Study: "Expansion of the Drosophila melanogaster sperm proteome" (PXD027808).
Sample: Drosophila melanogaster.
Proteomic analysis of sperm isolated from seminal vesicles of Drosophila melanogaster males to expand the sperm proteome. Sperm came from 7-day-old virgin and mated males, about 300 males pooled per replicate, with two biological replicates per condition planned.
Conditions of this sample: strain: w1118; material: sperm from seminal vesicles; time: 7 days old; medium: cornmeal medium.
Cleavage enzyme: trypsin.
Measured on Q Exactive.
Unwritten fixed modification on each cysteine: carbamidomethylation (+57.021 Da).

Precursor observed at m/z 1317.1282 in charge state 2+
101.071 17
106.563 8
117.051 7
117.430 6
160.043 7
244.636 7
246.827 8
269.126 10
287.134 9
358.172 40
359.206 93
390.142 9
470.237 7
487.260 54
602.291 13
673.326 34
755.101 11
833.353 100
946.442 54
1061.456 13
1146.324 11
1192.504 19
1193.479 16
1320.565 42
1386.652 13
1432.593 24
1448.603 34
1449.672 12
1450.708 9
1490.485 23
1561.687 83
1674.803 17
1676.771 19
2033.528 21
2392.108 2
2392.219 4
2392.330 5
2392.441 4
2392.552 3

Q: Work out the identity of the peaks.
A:
  359.206 y3
  487.260 y4
  602.291 y5
  673.326 y6
  833.353 y7
  946.442 y8
  1061.456 y9
  1192.504 y10
  1320.565 y11
  1448.603 y12
  1561.687 y13
  1674.803 y14
  287.134 b3
  358.172 b4
  470.237 y4-NH3
  269.126 b3-H2O
  390.142 internal NQM(+15.99)
  101.071 Q immonium

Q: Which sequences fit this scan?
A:
1) ASQAVNQM(+15.99)LLLQQMDICADQPSR [secure, 99%]

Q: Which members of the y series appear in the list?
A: y3, y4, y5, y6, y7, y8, y9, y10, y11, y12, y13 and y14.

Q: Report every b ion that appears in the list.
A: b3 and b4.

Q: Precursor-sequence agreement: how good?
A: Referenced to the computed m/z of 1317.1276, the error is +0.4 ppm.

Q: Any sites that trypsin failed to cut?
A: Zero missed sites.